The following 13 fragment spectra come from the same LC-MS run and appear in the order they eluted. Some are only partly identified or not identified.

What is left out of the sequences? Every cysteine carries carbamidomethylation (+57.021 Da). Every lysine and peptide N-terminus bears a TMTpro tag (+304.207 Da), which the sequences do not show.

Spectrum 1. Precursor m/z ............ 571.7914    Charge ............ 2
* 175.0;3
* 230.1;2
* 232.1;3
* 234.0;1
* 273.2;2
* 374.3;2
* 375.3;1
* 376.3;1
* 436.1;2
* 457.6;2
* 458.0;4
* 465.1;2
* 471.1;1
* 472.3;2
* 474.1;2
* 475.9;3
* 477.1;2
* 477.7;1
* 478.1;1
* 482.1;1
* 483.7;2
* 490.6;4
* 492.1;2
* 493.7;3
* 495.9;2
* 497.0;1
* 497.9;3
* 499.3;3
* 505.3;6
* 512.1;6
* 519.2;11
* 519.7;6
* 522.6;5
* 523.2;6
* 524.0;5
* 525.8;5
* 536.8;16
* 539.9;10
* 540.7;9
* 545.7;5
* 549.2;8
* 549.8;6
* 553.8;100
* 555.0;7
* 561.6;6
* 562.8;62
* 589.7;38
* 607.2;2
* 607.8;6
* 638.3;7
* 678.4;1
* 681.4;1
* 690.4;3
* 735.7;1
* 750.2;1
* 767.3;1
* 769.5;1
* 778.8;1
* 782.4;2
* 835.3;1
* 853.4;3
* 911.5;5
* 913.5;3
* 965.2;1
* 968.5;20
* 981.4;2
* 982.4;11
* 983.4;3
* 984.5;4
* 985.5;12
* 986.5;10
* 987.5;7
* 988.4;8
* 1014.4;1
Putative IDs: {"AEGGAYDR": 0.80, "none of these": 0.20}
Marked peaks:
  175.0 y1
  436.1 y3-NH3
  505.3 b2
  562.8 p-H2O^2+
  638.3 y6
  690.4 b5
  853.4 b6
  968.5 b7

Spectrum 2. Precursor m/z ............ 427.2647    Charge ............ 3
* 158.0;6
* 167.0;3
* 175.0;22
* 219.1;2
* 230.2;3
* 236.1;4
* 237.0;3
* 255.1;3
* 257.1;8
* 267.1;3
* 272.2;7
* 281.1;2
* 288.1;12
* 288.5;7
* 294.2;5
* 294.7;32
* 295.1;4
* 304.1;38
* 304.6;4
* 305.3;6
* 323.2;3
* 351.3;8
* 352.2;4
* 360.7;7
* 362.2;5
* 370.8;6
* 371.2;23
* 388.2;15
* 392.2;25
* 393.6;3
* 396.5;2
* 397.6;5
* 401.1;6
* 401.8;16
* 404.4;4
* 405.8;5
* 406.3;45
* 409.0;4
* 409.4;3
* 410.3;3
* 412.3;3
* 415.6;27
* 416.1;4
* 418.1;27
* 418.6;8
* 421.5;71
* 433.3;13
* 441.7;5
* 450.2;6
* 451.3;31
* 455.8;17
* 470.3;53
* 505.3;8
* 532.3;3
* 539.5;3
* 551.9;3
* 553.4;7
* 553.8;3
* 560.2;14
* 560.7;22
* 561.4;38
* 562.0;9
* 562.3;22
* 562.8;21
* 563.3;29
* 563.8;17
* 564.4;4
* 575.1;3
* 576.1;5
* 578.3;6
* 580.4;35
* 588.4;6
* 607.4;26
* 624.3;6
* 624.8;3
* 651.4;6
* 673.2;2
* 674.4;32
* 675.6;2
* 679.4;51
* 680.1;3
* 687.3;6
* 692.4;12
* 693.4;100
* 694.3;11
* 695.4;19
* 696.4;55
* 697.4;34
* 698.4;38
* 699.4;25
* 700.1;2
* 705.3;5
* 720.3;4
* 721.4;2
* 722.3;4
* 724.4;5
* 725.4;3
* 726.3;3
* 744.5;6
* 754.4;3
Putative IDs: unassigned

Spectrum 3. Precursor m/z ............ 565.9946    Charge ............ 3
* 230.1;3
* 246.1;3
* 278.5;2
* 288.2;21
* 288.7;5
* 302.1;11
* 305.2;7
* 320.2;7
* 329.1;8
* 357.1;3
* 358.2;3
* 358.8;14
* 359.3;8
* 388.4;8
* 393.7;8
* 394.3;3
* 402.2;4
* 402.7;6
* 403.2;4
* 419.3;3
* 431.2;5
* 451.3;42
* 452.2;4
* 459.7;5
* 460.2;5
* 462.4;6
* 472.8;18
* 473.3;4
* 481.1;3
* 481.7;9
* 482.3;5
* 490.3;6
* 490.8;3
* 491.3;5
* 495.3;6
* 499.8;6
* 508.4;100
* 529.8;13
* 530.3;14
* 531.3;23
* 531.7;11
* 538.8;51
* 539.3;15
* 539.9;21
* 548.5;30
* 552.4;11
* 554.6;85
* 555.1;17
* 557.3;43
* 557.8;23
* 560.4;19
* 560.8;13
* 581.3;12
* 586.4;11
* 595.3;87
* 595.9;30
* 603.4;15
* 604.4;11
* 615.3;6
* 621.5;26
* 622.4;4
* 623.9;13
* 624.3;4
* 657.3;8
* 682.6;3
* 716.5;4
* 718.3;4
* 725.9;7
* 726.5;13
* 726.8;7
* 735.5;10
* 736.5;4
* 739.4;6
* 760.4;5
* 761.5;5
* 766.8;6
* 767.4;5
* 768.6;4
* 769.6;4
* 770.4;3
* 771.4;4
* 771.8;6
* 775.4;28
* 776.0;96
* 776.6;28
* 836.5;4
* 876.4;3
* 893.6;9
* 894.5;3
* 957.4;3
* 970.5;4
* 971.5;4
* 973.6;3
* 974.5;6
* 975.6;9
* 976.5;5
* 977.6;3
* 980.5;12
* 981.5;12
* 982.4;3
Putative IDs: no reliable match

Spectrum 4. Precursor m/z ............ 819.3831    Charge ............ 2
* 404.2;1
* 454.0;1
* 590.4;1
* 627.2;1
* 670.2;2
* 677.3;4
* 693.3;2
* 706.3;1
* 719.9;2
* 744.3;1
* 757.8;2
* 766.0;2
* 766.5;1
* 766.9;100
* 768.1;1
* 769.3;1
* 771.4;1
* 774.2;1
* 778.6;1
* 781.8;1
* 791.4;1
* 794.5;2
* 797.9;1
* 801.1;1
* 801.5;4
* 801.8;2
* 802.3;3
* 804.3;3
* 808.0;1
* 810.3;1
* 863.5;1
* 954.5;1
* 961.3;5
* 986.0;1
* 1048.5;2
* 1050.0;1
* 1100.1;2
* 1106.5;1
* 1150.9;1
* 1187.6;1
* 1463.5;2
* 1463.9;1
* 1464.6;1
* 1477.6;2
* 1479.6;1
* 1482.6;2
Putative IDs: {"EQDWGNWQDR": 0.40, "none of these": 0.60}
Marked peaks:
  677.3 b3
  961.3 y7
  1463.5 b9

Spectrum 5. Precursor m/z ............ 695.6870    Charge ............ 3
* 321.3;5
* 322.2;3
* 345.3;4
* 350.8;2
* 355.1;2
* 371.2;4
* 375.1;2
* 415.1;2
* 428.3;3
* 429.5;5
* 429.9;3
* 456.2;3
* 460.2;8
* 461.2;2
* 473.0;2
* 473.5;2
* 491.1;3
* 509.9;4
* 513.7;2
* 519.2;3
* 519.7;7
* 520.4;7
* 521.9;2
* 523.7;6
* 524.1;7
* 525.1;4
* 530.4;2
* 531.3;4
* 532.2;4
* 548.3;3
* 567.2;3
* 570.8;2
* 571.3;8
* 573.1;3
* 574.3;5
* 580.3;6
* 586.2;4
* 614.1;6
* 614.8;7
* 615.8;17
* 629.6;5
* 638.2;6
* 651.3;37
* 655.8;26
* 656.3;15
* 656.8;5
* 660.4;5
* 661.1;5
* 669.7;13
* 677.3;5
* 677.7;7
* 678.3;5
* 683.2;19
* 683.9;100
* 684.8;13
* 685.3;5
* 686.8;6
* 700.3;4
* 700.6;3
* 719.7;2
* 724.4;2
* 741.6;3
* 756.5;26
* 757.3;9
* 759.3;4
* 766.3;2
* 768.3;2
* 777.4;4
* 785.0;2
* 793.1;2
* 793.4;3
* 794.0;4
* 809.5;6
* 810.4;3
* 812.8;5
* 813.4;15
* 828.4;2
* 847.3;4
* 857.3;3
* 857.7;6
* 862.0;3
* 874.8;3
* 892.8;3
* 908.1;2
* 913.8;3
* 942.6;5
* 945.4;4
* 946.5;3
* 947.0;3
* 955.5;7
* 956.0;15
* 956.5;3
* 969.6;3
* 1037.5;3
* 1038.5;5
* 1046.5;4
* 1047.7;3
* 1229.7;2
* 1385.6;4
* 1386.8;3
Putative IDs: unidentified

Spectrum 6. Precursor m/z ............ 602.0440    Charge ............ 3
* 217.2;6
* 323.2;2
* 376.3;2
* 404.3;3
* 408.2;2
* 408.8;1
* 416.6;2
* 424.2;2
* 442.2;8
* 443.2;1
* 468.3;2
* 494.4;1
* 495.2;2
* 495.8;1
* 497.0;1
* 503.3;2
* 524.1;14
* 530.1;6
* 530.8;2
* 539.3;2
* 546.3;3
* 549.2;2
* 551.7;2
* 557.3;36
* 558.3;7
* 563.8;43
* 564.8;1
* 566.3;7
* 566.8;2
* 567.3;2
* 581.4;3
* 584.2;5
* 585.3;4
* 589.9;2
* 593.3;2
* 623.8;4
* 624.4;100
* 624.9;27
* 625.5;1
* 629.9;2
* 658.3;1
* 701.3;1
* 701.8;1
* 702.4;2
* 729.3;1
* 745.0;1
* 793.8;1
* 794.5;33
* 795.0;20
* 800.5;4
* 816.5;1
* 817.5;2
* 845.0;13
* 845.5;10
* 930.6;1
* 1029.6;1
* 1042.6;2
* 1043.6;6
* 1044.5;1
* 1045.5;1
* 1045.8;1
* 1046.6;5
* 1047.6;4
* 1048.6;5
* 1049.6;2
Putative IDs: no peptide assigned

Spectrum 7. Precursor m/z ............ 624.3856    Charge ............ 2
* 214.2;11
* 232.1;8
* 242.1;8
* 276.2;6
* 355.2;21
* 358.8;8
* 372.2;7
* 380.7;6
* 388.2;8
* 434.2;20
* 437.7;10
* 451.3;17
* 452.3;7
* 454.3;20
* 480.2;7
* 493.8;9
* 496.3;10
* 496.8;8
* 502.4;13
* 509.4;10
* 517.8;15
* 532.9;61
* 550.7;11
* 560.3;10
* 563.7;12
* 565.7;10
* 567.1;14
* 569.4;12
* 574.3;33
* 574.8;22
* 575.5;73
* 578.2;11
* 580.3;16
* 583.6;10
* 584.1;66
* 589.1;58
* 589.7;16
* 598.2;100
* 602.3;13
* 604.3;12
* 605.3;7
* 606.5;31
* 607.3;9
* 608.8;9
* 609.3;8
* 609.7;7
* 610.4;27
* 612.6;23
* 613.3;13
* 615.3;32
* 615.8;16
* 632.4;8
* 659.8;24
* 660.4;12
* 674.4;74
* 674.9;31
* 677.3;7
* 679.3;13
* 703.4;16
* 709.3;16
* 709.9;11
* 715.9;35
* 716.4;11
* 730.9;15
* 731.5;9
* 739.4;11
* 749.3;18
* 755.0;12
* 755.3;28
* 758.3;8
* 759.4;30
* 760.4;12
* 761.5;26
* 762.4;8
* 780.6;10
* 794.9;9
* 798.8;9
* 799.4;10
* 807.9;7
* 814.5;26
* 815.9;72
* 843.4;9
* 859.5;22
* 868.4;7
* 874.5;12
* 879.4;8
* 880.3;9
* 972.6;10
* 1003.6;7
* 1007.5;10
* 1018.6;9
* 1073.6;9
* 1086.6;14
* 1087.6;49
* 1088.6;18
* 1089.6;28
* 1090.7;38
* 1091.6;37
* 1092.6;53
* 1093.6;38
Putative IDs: {"EGLVGVLTR": 0.75, "none of these": 0.25}
Marked peaks:
  276.2 y2
  372.2 y3-NH3
  434.2 b1
  604.3 b3
  615.3 p-H2O^2+
  703.4 b4
  814.5 y8
  859.5 b6
  972.6 b7
  1073.6 b8

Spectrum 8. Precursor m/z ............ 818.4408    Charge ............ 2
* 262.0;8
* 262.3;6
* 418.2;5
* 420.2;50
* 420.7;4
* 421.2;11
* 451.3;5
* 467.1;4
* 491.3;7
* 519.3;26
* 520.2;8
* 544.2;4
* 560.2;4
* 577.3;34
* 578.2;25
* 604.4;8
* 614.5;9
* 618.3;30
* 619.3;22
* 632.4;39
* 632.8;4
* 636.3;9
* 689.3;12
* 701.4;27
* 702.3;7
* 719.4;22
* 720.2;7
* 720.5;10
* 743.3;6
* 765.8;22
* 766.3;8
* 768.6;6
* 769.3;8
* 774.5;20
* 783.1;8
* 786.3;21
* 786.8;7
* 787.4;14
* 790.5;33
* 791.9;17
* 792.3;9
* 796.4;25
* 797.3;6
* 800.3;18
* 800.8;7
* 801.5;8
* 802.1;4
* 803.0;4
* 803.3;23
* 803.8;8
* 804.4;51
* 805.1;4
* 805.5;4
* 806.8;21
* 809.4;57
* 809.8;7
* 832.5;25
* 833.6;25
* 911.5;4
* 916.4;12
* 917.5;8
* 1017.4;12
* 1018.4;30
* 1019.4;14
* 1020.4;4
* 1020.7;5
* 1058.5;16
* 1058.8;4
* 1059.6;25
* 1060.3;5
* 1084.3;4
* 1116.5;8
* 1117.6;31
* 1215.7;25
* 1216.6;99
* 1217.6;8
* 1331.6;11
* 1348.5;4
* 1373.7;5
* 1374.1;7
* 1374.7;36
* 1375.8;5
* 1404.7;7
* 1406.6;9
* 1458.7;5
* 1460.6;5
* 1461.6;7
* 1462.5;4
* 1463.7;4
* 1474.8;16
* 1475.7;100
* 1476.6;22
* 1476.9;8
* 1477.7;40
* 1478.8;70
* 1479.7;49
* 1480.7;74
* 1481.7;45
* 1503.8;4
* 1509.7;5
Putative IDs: {"DVVTLPEWESR picked at isotope +1": 0.90}
Marked peaks:
  262.3 y2
  420.2 b1
  491.3 a2
  519.3 b2
  520.2 b2 13C
  560.2 y4-NH3
  577.3 y4
  618.3 b3
  689.3 y5-NH3
  701.4 b4-H2O
  702.3 b4-H2O 13C
  719.4 b4
  720.2 b4 13C
  786.3 y6-NH3
  803.3 y6
  809.4 p-H2O^2+
  832.5 b5
  911.5 b6-H2O
  916.4 y7
  917.5 y7 13C
  1017.4 y8
  1058.5 b7
  1116.5 y9
  1215.7 y10
  1373.7 b9
  1460.6 b10

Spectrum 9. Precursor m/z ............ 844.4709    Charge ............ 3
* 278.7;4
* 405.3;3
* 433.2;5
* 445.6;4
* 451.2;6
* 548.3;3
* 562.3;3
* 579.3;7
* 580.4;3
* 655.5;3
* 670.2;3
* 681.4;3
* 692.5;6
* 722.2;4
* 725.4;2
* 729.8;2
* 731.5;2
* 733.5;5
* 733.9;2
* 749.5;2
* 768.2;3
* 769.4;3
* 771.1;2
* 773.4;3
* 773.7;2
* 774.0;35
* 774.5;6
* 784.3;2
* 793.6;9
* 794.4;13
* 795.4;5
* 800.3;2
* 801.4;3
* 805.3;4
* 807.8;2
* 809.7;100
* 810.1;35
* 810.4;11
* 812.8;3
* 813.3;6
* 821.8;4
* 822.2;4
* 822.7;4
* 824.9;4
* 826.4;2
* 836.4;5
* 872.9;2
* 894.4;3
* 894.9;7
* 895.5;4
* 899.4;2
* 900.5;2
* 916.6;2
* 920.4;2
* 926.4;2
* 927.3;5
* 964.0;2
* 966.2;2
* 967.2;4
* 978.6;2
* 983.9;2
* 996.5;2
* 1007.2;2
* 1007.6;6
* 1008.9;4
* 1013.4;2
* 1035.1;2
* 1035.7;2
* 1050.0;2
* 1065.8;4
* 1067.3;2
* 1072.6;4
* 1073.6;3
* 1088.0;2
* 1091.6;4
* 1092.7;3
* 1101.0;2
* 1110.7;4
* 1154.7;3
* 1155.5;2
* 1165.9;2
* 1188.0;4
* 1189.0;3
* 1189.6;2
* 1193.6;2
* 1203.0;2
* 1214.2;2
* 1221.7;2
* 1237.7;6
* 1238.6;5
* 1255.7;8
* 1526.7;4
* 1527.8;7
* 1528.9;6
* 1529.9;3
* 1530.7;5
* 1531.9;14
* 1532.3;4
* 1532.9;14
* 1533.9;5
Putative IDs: no confident match

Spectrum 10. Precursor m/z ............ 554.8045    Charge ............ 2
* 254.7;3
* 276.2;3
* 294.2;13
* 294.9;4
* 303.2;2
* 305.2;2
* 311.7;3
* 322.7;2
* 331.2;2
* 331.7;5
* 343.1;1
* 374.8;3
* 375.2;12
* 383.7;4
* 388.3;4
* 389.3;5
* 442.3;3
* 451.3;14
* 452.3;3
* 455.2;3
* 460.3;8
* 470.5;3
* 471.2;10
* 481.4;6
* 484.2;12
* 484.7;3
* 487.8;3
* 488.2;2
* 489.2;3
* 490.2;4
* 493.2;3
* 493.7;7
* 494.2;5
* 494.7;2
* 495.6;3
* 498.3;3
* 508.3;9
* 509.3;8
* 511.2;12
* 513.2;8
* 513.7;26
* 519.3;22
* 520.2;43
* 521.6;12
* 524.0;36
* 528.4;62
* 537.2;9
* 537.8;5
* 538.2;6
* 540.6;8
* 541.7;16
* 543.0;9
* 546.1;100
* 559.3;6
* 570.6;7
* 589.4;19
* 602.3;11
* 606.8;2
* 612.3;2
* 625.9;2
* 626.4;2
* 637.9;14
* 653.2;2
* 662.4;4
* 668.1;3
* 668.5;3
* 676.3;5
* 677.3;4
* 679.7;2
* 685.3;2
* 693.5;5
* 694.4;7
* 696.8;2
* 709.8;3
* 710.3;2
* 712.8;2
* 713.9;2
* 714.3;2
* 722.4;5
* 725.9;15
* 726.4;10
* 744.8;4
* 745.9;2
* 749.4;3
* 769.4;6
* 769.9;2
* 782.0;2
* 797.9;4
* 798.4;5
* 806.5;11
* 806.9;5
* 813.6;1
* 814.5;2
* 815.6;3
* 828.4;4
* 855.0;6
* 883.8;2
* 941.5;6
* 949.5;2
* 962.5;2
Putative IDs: none found

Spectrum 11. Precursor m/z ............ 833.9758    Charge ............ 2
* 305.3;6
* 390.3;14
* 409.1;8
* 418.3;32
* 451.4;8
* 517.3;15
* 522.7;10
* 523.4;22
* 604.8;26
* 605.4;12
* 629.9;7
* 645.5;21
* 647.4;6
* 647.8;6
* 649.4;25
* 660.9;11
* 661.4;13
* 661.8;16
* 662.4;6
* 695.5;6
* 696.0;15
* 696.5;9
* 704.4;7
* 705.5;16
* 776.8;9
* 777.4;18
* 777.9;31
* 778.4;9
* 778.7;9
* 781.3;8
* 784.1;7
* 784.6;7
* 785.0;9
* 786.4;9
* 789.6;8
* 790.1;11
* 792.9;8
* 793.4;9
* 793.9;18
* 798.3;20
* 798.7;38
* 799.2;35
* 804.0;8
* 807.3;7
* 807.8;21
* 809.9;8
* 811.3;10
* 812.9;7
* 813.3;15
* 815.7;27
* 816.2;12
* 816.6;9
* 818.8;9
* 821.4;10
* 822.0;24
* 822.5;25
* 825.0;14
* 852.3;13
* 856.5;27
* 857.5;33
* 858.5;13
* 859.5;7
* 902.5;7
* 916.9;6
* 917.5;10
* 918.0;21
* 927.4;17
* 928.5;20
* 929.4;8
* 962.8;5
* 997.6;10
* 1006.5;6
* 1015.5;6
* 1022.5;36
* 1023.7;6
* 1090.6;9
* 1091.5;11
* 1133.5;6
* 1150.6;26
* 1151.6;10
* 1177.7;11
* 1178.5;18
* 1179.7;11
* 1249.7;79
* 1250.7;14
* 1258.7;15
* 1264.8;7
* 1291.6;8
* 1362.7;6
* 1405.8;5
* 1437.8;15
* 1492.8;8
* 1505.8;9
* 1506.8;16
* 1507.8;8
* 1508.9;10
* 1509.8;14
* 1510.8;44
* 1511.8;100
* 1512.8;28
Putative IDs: unknown

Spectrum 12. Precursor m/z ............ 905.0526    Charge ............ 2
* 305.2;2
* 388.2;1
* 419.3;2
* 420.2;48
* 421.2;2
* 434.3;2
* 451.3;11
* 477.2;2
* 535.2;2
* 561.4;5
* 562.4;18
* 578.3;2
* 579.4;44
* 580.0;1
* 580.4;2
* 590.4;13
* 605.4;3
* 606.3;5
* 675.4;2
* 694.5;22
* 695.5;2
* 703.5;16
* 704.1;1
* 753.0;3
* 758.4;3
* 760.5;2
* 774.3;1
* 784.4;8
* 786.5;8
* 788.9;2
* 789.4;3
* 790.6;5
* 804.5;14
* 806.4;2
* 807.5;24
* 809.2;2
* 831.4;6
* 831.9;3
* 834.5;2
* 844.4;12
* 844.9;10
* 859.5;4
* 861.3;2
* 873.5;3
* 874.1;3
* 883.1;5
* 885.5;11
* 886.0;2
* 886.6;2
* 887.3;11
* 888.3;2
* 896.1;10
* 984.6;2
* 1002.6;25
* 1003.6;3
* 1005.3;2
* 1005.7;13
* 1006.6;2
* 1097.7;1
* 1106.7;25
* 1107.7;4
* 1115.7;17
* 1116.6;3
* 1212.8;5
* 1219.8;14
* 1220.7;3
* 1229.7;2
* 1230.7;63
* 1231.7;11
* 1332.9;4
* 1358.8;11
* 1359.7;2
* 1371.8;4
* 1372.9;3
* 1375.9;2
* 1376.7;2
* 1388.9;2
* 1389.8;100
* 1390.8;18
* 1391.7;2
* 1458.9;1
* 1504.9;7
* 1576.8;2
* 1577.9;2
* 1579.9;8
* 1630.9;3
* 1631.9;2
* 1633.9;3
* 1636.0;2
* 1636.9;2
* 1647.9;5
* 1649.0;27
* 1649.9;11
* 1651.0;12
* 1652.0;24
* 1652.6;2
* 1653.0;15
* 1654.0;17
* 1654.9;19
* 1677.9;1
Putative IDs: unassigned

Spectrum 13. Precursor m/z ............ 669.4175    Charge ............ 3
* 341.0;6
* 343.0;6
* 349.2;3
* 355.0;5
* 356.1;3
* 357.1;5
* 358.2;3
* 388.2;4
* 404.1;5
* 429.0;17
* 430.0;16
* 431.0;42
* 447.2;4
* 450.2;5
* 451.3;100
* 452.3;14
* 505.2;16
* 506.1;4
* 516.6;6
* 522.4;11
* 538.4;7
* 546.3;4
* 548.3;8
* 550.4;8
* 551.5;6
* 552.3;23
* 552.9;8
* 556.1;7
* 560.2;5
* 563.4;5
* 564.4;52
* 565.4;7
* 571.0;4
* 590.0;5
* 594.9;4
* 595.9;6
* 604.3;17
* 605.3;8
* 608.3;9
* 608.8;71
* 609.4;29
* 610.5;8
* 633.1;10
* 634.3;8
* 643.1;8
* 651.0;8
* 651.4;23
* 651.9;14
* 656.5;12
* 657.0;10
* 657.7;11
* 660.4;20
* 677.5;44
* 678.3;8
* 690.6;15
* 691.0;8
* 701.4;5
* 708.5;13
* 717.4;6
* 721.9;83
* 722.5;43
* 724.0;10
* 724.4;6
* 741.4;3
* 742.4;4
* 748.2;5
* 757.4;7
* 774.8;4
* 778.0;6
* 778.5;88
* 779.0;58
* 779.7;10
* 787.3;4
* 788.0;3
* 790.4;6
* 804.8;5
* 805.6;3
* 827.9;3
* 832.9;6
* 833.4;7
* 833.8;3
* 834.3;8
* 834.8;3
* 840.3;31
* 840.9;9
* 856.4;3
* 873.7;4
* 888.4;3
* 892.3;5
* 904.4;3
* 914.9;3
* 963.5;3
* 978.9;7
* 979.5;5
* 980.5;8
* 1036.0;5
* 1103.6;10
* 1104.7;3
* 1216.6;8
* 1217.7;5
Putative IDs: {"AVLLDGDDLILIK": 0.98}
Marked peaks:
  451.3 y1
  452.3 y1 13C
  552.3 b8^2+
  564.4 y2
  565.4 y2 13C
  595.9 y8^2+
  608.8 b9^2+
  656.5 b10-H2O^2+
  660.4 y3-NH3
  677.5 y3
  678.3 y3 13C
  721.9 b11^2+
  778.5 b12^2+
  790.4 y4
  873.7 b6
  1103.6 b8
  1104.7 b8 13C
  1216.6 b9
  1217.7 b9 13C

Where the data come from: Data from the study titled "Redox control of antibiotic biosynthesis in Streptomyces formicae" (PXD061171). This one is from Streptomyces formicae. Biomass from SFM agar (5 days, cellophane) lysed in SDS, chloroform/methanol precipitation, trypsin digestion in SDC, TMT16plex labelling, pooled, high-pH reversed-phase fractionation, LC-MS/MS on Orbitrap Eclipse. The sample: material: whole-cell biomass; medium: SFM agar; time: 5 days growth. The protease here was trypsin. Peptides were fragmented with CID and the spectra were recorded on Orbitrap Eclipse. The fragment scans are low resolution (about ±0.5 m/z).